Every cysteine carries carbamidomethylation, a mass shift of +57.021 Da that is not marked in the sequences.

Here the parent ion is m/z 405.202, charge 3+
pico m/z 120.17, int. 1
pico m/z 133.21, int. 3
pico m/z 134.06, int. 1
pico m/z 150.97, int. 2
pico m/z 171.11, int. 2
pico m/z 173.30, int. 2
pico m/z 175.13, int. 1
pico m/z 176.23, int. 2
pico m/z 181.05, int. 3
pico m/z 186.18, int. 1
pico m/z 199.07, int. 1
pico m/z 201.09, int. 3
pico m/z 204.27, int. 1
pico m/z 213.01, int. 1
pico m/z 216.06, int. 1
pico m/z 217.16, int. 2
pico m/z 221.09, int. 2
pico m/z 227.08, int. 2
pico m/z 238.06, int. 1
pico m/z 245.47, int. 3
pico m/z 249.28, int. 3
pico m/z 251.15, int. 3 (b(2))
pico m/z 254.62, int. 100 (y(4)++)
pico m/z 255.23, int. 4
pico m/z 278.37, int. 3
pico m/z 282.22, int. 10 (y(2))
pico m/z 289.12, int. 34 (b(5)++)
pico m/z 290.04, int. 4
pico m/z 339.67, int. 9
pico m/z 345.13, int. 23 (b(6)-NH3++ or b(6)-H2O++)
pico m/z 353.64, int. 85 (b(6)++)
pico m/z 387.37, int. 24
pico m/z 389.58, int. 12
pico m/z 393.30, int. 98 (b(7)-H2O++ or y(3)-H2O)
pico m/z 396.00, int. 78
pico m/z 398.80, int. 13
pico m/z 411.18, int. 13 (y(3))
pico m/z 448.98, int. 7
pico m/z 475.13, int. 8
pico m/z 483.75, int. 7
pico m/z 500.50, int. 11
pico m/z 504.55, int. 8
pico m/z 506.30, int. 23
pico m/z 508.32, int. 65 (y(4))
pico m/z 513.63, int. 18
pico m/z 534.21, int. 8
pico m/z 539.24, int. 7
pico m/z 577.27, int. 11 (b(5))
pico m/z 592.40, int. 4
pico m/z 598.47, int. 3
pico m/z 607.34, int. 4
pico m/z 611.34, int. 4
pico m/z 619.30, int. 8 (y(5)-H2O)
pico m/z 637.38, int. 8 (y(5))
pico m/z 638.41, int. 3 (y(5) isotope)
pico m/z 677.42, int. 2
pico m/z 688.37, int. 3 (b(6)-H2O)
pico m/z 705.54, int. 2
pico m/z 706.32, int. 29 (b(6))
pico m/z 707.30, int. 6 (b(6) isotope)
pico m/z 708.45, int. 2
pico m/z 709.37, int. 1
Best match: IHNPDEPETR[+6.0201]
P(correct): 99%
Other candidates: nothing close
Molecular formula: C44[13C]6H78N16O19 | Bond coverage: 5 of 9 | From protein: C2 domain-containing protein 5 (C2CD5, Q86YS7) | Residues: 379-388 | Taxon: Homo sapiens | Neutral mass: 1212.584 Da | Order taken from the database: I1-H2, N3-D5, T9-R10

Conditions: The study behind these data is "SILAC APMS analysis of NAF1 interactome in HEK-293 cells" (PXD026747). Species: Homo sapiens. The sample: strain: Flp-In T-REx 293; material: cells; time: 3 h induction. Peptides were generated by digestion with trypsin. What were the spectra measured on? LTQ Orbitrap Elite. The fragment scans are low resolution (about ±0.5 m/z).